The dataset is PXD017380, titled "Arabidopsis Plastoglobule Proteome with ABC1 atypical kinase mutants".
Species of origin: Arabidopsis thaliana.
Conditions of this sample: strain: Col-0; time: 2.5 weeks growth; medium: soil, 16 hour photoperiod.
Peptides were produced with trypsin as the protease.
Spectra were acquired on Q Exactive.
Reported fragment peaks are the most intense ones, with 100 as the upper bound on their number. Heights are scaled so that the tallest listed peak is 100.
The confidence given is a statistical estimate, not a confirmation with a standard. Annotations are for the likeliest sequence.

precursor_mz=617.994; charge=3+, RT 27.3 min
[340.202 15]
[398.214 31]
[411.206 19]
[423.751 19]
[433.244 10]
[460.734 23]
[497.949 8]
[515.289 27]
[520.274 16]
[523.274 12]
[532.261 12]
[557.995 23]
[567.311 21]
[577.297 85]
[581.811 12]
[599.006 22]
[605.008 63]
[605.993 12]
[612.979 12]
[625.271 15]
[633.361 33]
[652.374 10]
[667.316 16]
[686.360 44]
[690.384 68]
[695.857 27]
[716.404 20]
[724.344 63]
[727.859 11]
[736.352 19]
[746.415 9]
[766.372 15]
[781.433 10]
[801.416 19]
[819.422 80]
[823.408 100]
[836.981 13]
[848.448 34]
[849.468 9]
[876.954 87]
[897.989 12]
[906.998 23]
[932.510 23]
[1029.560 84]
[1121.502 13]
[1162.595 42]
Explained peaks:
433.24 y(4)
460.73 b(9)^2
515.29 y(10)^2
520.27 y(5)
577.30 y(6)
581.81 b(11)^2
690.38 y(7)
724.34 b(7)
801.42 y(8)-18
819.42 y(8)
823.41 b(8)
848.45 y(16)^2
876.95 y(17)^2
932.51 y(9)
1029.56 y(10)
1162.60 b(11)
Ranking: {"VGGSTH(cam)QVPIEIGSTQGK": 0.70}